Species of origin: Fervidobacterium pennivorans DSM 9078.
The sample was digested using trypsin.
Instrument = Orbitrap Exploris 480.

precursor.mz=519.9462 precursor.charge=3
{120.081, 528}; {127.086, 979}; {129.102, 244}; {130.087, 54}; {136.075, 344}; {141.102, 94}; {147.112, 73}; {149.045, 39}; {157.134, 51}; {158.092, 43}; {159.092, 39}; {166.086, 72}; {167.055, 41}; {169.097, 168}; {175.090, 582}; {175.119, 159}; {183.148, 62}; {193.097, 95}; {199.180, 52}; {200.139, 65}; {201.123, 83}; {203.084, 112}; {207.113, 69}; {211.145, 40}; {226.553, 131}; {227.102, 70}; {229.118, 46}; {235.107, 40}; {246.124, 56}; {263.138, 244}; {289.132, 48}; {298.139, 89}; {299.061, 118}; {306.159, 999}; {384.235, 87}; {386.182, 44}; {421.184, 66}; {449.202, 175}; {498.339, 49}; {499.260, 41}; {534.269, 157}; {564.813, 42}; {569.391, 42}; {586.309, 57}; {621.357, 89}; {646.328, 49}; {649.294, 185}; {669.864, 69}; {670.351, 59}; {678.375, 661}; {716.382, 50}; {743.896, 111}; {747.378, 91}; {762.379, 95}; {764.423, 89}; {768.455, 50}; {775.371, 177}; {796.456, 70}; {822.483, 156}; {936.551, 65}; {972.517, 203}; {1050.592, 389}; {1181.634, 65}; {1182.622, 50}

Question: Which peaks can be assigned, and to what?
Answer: 175.119 -> y1, 306.159 -> y2, 421.184 -> y3, 534.269 -> y4, 649.294 -> y5, 762.379 -> y6, 972.517 -> y8, 564.813 -> y9++, 621.357 -> y10++, 678.375 -> y11++, 743.896 -> y12++, 203.084 -> b2, 586.309 -> b5, 796.456 -> b7, 158.092 -> y1-NH3, 669.864 -> y11-NH3++, 175.090 -> a2, 289.132 -> a3, 768.455 -> a7, 384.235 -> NLR internal

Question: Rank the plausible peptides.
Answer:
#1 AMNLRPILDLDMR | high

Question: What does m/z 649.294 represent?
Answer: The annotation at m/z 649.294 is y5, which stands for the last 5 residues (DLDMR), charge 1+.

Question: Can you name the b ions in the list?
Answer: b2, b5 and b7.

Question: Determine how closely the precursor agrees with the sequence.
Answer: The theoretical m/z is 519.9462, which gives an error of 0.0 ppm.